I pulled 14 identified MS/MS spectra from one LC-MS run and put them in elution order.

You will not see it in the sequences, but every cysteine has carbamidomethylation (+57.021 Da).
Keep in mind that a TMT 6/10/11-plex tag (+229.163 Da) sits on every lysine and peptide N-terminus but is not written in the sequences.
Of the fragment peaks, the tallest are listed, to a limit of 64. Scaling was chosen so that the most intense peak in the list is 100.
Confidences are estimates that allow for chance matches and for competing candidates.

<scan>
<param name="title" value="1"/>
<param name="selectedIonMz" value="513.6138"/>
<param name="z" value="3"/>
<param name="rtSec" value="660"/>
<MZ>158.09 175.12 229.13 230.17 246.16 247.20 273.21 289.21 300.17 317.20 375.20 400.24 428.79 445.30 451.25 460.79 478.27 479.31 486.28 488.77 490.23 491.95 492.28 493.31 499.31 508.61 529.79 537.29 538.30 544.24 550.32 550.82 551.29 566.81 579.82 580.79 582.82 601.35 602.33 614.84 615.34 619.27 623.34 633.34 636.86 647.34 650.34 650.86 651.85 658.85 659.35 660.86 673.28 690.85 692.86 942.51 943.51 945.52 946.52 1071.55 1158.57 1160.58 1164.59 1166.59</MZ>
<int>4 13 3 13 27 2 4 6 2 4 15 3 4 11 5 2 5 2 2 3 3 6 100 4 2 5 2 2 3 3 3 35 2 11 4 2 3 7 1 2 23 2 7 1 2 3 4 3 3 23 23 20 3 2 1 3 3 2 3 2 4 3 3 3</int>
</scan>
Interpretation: SM(+15.99)VKEDEAR (almost certain, 99%)
Theoretical neutral mass: 1537.8176 Da
Intensity explained: 44%
Cleavages seen: 8 of 8
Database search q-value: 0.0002
Precursor neutral mass: 1537.820 Da
Fragment assignments: 492.28 precursor-CH4SO^3, 246.16 y2, 375.20 y3, 230.17 cleaved tag, 175.12 y1, 289.21 a1, 158.09 y1-NH3, 317.20 b1, 538.30 y7^2, 582.82 b6^2, 490.23 y4, 229.13 y2-NH3, 400.24 b2-CH4SO, 647.34 b7^2, 488.77 y6^2, 499.31 b3-CH4SO, 529.79 y7-NH3^2, 619.27 y5, 460.79 b4^2

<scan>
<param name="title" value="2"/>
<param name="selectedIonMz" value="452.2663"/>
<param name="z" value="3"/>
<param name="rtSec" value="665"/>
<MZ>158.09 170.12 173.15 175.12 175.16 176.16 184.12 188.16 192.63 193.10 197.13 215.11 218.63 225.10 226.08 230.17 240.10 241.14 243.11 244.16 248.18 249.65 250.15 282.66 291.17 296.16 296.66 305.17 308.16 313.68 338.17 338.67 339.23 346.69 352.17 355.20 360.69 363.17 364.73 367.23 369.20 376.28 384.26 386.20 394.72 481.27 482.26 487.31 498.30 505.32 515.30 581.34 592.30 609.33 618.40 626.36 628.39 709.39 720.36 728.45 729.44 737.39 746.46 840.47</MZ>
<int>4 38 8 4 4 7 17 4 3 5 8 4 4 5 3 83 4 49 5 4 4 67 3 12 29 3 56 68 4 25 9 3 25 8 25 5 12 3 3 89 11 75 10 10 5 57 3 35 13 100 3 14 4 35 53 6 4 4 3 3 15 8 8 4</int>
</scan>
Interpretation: HNQQLEK (almost certain, 99%)
Theoretical neutral mass: 1353.7770 Da
Intensity explained: 70%
Cleavages seen: 6 of 6
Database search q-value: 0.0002
Precursor neutral mass: 1353.777 Da
Fragment assignments: 505.32 y2, 367.23 b1, 230.17 cleaved tag, 376.28 y1, 305.17 b3^2, 481.27 b2, 296.66 b3-NH3^2, 618.40 y3, 241.14 b2^2, 609.33 b3, 487.31 y2-H2O, 339.23 a1, 184.12 b1^2, 729.44 y4-NH3, 581.34 a3, 360.69 b4-NH3^2, 369.20 b4^2, 737.39 b4, 746.46 y4, 243.11 internal NQ, 215.11 internal NQ-CO, 709.39 a4, 244.16 y2-H2O^2, 592.30 b3-NH3, 720.36 b4-NH3, 364.73 y4-H2O^2, 296.16 b3-H2O^2, 728.45 y4-H2O

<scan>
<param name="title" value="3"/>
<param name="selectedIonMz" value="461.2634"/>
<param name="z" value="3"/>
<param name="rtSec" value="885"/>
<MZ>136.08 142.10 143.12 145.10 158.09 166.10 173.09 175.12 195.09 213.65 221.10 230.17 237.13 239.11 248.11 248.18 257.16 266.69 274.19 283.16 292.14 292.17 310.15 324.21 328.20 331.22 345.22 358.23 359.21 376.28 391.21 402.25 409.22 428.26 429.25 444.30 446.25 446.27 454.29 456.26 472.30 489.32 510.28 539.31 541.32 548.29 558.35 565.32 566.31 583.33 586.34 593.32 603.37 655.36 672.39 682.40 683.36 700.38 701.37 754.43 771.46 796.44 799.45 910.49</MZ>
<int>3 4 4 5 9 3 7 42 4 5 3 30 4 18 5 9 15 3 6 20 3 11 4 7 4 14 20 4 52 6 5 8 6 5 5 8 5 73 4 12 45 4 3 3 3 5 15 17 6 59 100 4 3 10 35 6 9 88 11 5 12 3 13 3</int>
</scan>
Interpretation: ELNNVHTAVR (almost certain, 99%)
Theoretical neutral mass: 1380.7677 Da
Intensity explained: 85%
Cleavages seen: 9 of 9
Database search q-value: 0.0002
Precursor neutral mass: 1380.768 Da
Fragment assignments: 586.34 b3, 700.38 b4, 446.27 y4, 583.33 y5, 359.21 b1, 472.30 b2, 175.12 y1, 672.39 a4, 230.17 cleaved tag, 345.22 y3, 283.16 y5-H2O^2, 239.11 internal HT, 565.32 y5-H2O, 558.35 a3, 257.16 y2-NH3, 331.22 a1, 799.45 b5, 771.46 a5, 292.17 y5^2, 683.36 b4-NH3, 158.09 y1-NH3, 444.30 a2, 173.09 internal TA, 409.22 internal VHTA, 682.40 y6, 566.31 y5-NH3, 274.19 y2, 429.25 y4-NH3, 145.10 internal TA-CO, 428.26 y4-H2O, 310.15 internal HTA, 328.20 y3-NH3, 237.13 internal VH, 454.29 b2-H2O, 910.49 y8, 796.44 y7, 510.28 b7-H2O^2, 221.10 internal HT-H2O, 292.14 internal HTA-H2O

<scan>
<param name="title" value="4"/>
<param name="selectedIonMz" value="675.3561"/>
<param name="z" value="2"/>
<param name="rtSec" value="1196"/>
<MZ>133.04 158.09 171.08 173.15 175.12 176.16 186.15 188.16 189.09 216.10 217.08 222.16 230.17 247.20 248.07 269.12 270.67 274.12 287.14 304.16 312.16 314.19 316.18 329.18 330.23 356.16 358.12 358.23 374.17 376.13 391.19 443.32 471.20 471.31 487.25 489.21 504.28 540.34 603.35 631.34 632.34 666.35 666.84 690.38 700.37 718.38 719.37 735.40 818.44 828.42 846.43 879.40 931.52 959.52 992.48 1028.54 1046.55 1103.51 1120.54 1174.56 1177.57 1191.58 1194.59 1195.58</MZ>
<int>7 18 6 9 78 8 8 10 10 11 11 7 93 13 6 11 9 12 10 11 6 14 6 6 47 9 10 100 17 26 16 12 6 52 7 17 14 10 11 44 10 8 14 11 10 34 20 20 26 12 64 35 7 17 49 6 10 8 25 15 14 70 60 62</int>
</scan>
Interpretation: QICSQLSER (almost certain, 99%)
Theoretical neutral mass: 1348.6972 Da
Intensity explained: 71%
Cleavages seen: 8 of 8
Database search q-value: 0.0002
Precursor neutral mass: 1348.698 Da
Fragment assignments: 358.23 b1, 230.17 cleaved tag, 175.12 y1, 846.43 b5, 471.31 b2, 992.48 y8, 330.23 a1, 631.34 b3, 879.40 y7, 718.38 b4, 818.44 a5, 376.13 internal CSQ, 719.37 y6, 158.09 y1-NH3, 489.21 internal ICSQ, 959.52 b6, 374.17 y3-NH3, 391.19 y3, 666.84 precursor-NH3^2, 504.28 y4, 274.12 internal IC, 828.42 b5-H2O, 443.32 a2, 216.10 internal SQ, 304.16 y2, 603.35 a3, 690.38 a4, 217.08 internal SE, 358.12 internal CSQ-H2O, 700.37 b4-H2O, 632.34 y5, 1046.55 b7, 189.09 internal SE-CO, 287.14 y2-NH3, 666.35 precursor-H2O^2, 487.25 y4-NH3, 133.04 immonium C(cam), 931.52 a6, 329.18 internal SQL, 1028.54 b7-H2O, 248.07 internal CS

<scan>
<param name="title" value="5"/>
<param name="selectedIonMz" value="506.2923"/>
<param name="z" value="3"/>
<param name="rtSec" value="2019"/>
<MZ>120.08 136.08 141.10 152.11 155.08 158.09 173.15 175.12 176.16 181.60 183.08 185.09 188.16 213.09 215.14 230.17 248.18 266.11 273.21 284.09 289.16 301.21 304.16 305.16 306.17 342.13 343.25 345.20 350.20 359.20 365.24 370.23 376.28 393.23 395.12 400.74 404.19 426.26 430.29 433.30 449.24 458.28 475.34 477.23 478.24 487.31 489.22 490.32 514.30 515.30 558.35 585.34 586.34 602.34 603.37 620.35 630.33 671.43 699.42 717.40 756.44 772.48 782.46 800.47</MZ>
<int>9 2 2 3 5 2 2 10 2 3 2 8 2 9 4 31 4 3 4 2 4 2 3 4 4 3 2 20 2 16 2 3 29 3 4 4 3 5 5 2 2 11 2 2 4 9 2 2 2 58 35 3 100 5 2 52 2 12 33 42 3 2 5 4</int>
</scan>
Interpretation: DLGALTPDEK (almost certain, 99%)
Theoretical neutral mass: 1515.8550 Da
Intensity explained: 79%
Cleavages seen: 8 of 9
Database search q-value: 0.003
Precursor neutral mass: 1515.855 Da
Fragment assignments: 586.34 b4, 515.30 b3, 620.35 y3, 717.40 y4, 558.35 a4, 699.42 b5, 230.17 cleaved tag, 376.28 y1, 345.20 b1, 359.20 y4^2, 671.43 a5, 458.28 b2, 213.09 internal PD, 487.31 a3, 185.09 internal PD-CO, 430.29 a2, 782.46 b6-H2O, 602.34 y3-H2O, 215.14 internal LT, 800.47 b6, 342.13 internal PDE, 772.48 a6, 350.20 y4-H2O^2

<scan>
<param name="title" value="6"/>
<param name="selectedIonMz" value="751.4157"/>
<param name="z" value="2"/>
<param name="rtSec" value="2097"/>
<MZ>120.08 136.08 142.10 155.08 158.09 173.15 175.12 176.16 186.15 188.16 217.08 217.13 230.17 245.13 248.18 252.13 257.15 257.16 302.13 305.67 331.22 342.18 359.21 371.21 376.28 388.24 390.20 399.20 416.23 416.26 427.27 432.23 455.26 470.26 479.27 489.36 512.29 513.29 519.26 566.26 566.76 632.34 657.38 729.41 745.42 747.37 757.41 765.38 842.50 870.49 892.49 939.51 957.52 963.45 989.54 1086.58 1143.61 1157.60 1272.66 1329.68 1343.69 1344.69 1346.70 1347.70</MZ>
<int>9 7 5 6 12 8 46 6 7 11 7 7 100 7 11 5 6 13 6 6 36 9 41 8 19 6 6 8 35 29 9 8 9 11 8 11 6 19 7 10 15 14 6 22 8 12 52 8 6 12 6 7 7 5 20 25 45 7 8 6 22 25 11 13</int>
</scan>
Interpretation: EGPPFISEAAVR (almost certain, 99%)
Theoretical neutral mass: 1500.8139 Da
Intensity explained: 64%
Cleavages seen: 10 of 11
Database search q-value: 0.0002
Precursor neutral mass: 1500.817 Da
Fragment assignments: 230.17 cleaved tag, 757.41 b5, 175.12 y1, 1143.61 y11, 359.21 b1, 331.22 a1, 416.23 b2, 416.26 y4, 729.41 a5, 989.54 y9, 513.29 b3, 632.34 y6, 257.16 y2-NH3, 158.09 y1-NH3, 870.49 b6, 455.26 internal PPFI, 342.18 internal PPF, 120.08 immonium F, 399.20 internal GPPF, 745.42 y7, 217.13 internal PF-CO, 245.13 internal PF, 1157.60 b9, 217.08 internal SE, 957.52 b7, 939.51 b7-H2O, 892.49 y8, 155.08 internal GP, 842.50 a6, 388.24 a2, 252.13 internal GPP

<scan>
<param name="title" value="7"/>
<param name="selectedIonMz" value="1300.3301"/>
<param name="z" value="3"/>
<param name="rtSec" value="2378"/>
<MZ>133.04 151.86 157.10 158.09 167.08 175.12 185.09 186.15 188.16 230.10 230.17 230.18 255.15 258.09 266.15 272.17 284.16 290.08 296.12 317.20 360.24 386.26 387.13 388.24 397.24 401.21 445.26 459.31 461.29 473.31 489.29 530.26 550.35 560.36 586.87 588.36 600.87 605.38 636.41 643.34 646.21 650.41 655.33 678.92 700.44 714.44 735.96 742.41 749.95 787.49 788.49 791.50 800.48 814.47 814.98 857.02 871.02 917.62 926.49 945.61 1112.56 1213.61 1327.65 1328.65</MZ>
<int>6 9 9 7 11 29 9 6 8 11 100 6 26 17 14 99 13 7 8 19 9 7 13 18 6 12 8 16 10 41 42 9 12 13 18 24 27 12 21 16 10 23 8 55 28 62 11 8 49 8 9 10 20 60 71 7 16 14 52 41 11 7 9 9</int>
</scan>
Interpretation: SATVKPGTVGAAELVSPCESGDNTGEPSVLEEPR (almost certain, 99%)
Theoretical neutral mass: 3897.9672 Da
Intensity explained: 84%
Cleavages seen: 23 of 33
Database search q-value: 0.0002
Precursor neutral mass: 3897.968 Da
Fragment assignments: 230.17 cleaved tag, 272.17 y2, 814.98 b13^2+i, 714.44 b11^2, 814.47 b13^2, 678.92 b10^2, 926.49 y8, 749.95 b12^2, 489.29 b3, 473.31 b5^2, 945.61 b5, 175.12 y1, 600.87 b8^2, 255.15 y2-NH3, 588.36 b4, 650.41 b9^2, 317.20 b1, 388.24 b2, 258.09 internal PC, 871.02 b14^2, 643.34 y5, 266.15 internal VSP-H2O, 917.62 a5, 387.13 internal PCE, 560.36 a4, 284.16 internal VSP, 550.35 b7^2, 401.21 y3, 230.10 internal PC-CO, 167.08 internal SP-H2O, 1112.56 y10, 646.21 internal PCESGD, 461.29 a3, 1328.65 y12+i, 360.24 a2, 1327.65 y12, 185.09 internal SP, 157.10 internal VG, 530.26 y4, 655.33 internal PSVLEE, 742.41 y6, 1213.61 y11, 290.08 internal CE, 158.09 y1-NH3, 397.24 internal LVSP, 133.04 immonium C(cam)

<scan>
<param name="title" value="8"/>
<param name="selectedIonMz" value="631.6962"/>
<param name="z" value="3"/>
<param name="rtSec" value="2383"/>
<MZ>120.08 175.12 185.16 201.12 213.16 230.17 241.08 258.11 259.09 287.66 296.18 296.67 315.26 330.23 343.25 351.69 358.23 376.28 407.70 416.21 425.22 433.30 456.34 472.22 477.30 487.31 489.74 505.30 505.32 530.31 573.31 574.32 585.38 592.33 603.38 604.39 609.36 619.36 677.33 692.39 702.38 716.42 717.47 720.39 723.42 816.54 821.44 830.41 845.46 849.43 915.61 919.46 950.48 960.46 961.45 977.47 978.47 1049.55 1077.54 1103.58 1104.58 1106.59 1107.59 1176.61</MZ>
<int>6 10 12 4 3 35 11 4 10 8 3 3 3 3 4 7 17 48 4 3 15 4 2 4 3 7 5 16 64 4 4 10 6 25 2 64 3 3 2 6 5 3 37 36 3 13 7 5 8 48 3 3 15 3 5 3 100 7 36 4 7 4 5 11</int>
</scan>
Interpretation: QFSQEEVVIVEK (almost certain, 99%)
Theoretical neutral mass: 1892.0661 Da
Intensity explained: 82%
Cleavages seen: 11 of 11
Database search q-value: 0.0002
Precursor neutral mass: 1892.067 Da
Fragment assignments: 978.47 b6, 505.32 y2, 604.39 y3, 376.28 y1, 849.43 b5, 717.47 y4, 720.39 b4, 1077.54 b7, 230.17 cleaved tag, 592.33 b3, 358.23 b1, 505.30 b2, 950.48 a6, 816.54 y5, 185.16 internal VI-CO, 1176.61 b8, 241.08 internal EE-H2O, 259.09 internal EE, 574.32 b3-H2O, 487.31 y2-H2O, 821.44 a5, 1049.55 a7, 120.08 immonium F, 692.39 a4, 961.45 b6-NH3, 702.38 b4-H2O, 258.11 internal QE, 477.30 a2, 213.16 internal VI, 330.23 a1, 960.46 b6-H2O, 915.61 y6

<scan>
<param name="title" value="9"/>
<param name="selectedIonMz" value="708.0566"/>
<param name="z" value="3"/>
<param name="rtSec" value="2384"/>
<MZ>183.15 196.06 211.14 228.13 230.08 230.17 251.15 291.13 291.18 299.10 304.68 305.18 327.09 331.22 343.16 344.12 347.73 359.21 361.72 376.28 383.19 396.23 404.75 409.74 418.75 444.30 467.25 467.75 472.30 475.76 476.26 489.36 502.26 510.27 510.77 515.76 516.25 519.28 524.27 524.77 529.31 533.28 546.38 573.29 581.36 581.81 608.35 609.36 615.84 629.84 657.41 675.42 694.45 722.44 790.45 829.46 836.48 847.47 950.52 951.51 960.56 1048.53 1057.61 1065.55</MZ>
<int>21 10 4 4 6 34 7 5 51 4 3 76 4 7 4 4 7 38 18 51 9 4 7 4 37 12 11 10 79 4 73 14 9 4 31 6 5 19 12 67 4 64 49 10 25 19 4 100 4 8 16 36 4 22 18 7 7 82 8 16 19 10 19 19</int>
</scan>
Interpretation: ELHLNDNPLGDEGLK (almost certain, 99%)
Theoretical neutral mass: 2121.1472 Da
Intensity explained: 86%
Cleavages seen: 14 of 14
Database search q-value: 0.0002
Precursor neutral mass: 2121.148 Da
Fragment assignments: 609.36 b3, 847.47 y6, 472.30 b2, 305.18 b3^2, 476.26 b6^2, 524.77 b7-NH3^2, 533.28 b7^2, 376.28 y1, 546.38 y3, 359.21 b1, 418.75 b5^2, 675.42 y4, 230.17 cleaved tag, 581.36 a3, 722.44 b4, 183.15 internal PL-CO, 960.56 y7, 1057.61 y8, 1065.55 b7, 581.81 b8^2, 361.72 b4^2, 790.45 y5, 951.51 b6, 657.41 y4-H2O, 489.36 y2, 524.27 b7-H2O^2, 444.30 a2, 467.25 b6-H2O^2, 1048.53 b7-NH3, 573.29 b8-NH3^2, 467.75 b6-NH3^2, 383.19 internal PLGD, 629.84 b9-NH3^2, 251.15 internal LH, 836.48 b5, 331.22 a1, 829.46 y6-H2O, 230.08 internal ND, 694.45 a4, 529.31 y8^2, 409.74 b5-H2O^2, 211.14 internal PL, 343.16 internal LND, 228.13 internal LN, 344.12 internal NDN

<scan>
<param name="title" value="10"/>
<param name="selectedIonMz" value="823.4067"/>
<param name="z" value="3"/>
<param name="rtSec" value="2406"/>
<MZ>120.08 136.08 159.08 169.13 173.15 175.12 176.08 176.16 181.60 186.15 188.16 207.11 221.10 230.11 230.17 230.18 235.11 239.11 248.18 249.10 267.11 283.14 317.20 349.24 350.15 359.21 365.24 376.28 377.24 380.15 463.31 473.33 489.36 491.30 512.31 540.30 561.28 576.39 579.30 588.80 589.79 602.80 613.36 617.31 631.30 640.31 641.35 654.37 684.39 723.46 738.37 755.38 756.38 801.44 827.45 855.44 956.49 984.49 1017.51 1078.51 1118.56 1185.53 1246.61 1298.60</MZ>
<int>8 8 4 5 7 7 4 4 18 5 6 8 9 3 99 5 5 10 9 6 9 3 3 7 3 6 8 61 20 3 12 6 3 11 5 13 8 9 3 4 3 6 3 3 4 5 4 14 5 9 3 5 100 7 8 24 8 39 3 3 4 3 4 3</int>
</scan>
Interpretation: FYTDVEHTGATSEFYDK (almost certain, 99%)
Theoretical neutral mass: 2467.1949 Da
Intensity explained: 75%
Cleavages seen: 15 of 16
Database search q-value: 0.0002
Precursor neutral mass: 2467.198 Da
Fragment assignments: 756.38 b4, 230.17 cleaved tag, 376.28 y1, 984.49 b6, 855.44 b5, 377.24 b1, 654.37 y3, 540.30 b2, 491.30 y2, 239.11 internal HT, 267.11 internal EH, 221.10 internal HT-H2O, 561.28 b7^2, 827.45 a5, 956.49 a6, 136.08 immonium Y, 120.08 immonium F, 801.44 y4, 349.24 a1, 602.80 b8-H2O^2, 249.10 internal EH-H2O, 512.31 a2, 640.31 b9^2, 641.35 b3, 1118.56 y7, 159.08 internal TG, 1246.61 y9, 631.30 b9-H2O^2, 613.36 a3, 380.15 internal YTD, 738.37 b4-H2O, 1017.51 y6, 230.11 internal TGA

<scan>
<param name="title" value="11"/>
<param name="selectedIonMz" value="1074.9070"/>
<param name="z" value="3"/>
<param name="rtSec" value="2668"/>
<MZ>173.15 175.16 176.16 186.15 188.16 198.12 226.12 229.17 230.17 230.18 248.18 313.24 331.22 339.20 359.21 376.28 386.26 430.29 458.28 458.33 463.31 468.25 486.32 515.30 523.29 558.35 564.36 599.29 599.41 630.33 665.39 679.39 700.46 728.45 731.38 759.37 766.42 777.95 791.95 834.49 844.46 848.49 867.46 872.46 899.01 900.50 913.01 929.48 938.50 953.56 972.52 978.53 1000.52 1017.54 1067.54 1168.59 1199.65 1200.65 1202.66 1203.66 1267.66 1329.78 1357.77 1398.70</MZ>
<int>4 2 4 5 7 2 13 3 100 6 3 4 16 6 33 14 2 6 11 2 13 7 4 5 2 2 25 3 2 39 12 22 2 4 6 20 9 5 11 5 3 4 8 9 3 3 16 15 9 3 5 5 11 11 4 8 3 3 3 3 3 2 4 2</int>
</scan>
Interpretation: EVGDELGAKPQLEMVTEATSDTSK (almost certain, 99%)
Theoretical neutral mass: 3221.6946 Da
Intensity explained: 81%
Cleavages seen: 22 of 23
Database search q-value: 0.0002
Precursor neutral mass: 3221.699 Da
Fragment assignments: 230.17 cleaved tag, 630.33 b4, 359.21 b1, 564.36 y3, 679.39 y4, 759.37 b5, 331.22 a1, 913.01 b13^2, 929.48 b7, 376.28 y1, 226.12 internal PQ, 463.31 y2, 791.95 b11^2, 1000.52 b8, 458.28 b2, 766.42 y5, 938.50 y7, 872.46 b6, 867.46 y6, 1168.59 y9, 468.25 internal PQLE, 731.38 a5, 430.29 a2, 339.20 internal PQL, 515.30 b3, 972.52 a8, 978.53 b14^2, 848.49 b12^2, 486.32 internal GAK, 1357.77 b9, 1067.54 y8, 599.29 internal PQLEM, 844.46 a6, 1267.66 y10, 1329.78 a9, 198.12 internal PQ-CO, 599.41 internal LGAK, 1398.70 y11

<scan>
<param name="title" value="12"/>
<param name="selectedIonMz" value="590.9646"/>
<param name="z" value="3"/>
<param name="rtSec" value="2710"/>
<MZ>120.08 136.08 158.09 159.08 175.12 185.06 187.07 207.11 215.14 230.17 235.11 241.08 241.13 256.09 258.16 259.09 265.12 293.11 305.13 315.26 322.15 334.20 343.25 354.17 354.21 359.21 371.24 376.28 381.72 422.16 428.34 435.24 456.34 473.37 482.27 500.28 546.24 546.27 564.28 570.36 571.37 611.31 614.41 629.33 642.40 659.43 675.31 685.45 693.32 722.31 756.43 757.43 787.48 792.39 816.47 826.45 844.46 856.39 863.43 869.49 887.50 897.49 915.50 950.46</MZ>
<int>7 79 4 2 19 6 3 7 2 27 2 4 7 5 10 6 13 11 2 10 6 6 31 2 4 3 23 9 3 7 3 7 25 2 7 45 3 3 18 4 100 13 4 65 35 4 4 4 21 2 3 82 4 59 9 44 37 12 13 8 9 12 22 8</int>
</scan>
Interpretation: LLDADSAYEELM(+15.99)R (almost certain, 99%)
Theoretical neutral mass: 1769.8709 Da
Intensity explained: 89%
Cleavages seen: 12 of 12
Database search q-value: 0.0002
Precursor neutral mass: 1769.872 Da
Fragment assignments: 571.37 b3, 757.43 b5, 136.08 immonium Y, 629.33 y5-CH4SO, 792.39 y6-CH4SO, 500.28 y4-CH4SO, 826.45 b6-H2O, 844.46 b6, 642.40 b4, 343.25 b1, 230.17 cleaved tag, 456.34 b2, 371.24 y3-CH4SO, 915.50 b7, 693.32 y5, 175.12 y1, 564.28 y4, 863.43 y7-CH4SO, 265.12 internal YE-CO, 897.49 b7-H2O, 856.39 y6, 293.11 internal YE, 258.16 y2-CH4SO, 315.26 a1, 887.50 a7, 816.47 a6, 950.46 y8-CH4SO, 207.11 internal AY-CO, 422.16 internal YEE, 435.24 y3, 322.15 y2, 259.09 internal EE, 158.09 y1-NH3, 675.31 y5-H2O, 241.08 internal EE-H2O, 614.41 a4, 187.07 internal DA, 428.34 a2, 546.27 y4-H2O, 159.08 internal SA, 235.11 internal AY, 305.13 y2-NH3

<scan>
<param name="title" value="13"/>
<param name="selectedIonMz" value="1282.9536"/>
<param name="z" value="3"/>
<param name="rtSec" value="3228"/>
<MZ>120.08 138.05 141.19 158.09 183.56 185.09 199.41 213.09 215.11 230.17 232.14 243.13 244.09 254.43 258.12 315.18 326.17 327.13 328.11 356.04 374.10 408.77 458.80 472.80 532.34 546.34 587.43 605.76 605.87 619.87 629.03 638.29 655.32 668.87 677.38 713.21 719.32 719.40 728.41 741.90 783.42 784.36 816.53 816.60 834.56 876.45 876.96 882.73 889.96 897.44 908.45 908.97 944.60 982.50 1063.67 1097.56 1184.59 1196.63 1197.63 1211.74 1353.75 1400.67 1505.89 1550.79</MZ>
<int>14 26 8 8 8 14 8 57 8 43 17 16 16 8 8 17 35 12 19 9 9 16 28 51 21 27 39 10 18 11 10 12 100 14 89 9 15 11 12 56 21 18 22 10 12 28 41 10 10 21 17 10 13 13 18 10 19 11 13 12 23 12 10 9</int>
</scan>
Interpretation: KTQQFFDEM(+15.99)ADPDLLEESSSLLEPNEM(+15.99)GR (highly likely, 90%)
Theoretical neutral mass: 3845.8381 Da
Intensity explained: 57%
Cleavages seen: 10 of 28
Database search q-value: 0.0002
Precursor neutral mass: 3845.839 Da
Fragment assignments: 655.32 y6-CH4SO, 677.38 b7^2, 741.90 b8^2, 472.80 b4^2, 230.17 cleaved tag, 587.43 b1, 326.17 internal PDL, 546.34 b5^2, 1353.75 b7, 816.53 b3, 897.44 y8-CH4SO, 328.11 internal DPD, 1184.59 y11-CH4SO, 784.36 y7-CH4SO, 315.18 y3-CH4SO, 908.45 b11^2, 232.14 y2, 408.77 b3^2, 719.32 y6, 120.08 immonium F, 668.87 b7-NH3^2, 944.60 b4, 1400.67 y13-CH4SO, 619.87 b6^2, 1097.56 y10-CH4SO, 158.09 y1-NH3, 215.11 y2-NH3

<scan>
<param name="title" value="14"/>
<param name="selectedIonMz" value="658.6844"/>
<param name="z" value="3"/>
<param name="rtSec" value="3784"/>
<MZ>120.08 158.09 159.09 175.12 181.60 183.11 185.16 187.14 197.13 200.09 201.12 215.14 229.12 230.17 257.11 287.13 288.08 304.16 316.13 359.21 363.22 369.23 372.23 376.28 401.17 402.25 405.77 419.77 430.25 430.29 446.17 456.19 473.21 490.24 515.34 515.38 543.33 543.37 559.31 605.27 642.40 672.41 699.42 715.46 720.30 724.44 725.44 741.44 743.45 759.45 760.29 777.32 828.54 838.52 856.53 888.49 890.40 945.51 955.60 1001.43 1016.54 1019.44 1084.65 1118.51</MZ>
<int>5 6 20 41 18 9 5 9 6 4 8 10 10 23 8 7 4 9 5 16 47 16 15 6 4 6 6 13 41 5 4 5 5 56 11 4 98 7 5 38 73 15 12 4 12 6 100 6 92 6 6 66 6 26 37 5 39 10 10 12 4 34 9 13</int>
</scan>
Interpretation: EAIVTLVELGDDWER (almost certain, 99%)
Theoretical neutral mass: 1973.0309 Da
Intensity explained: 81%
Cleavages seen: 14 of 14
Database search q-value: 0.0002
Precursor neutral mass: 1973.031 Da
Fragment assignments: 725.44 b5-H2O, 543.33 b3, 743.45 b5, 642.40 b4, 777.32 y6, 490.24 y3, 430.25 b2, 175.12 y1, 890.40 y7, 605.27 y4, 856.53 b6, 1019.44 y8, 838.52 b6-H2O, 230.17 cleaved tag, 159.09 immonium W, 359.21 b1, 1118.51 y9, 720.30 y5, 1001.43 y8-H2O, 515.34 a3, 955.60 b7, 229.12 internal VE, 215.14 internal TL, 1084.65 b8, 304.16 y2, 187.14 internal TL-CO, 183.11 internal VT-H2O, 201.12 internal VT, 287.13 y2-NH3, 402.25 a2, 158.09 y1-NH3, 197.13 internal TL-H2O, 828.54 a6, 760.29 y6-NH3, 473.21 y3-NH3, 316.13 internal WE, 288.08 internal GDD, 401.17 internal LGDD, 715.46 a5

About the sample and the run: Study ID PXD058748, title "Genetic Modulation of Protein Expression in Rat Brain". Sample organism: Rattus norvegicus. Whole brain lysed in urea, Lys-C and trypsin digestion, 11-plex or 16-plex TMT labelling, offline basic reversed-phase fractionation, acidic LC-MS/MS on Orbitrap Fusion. Sample conditions: material: whole brain. Digestion was done with trypsin. Instrument: Orbitrap Fusion (fragmentation by HCD).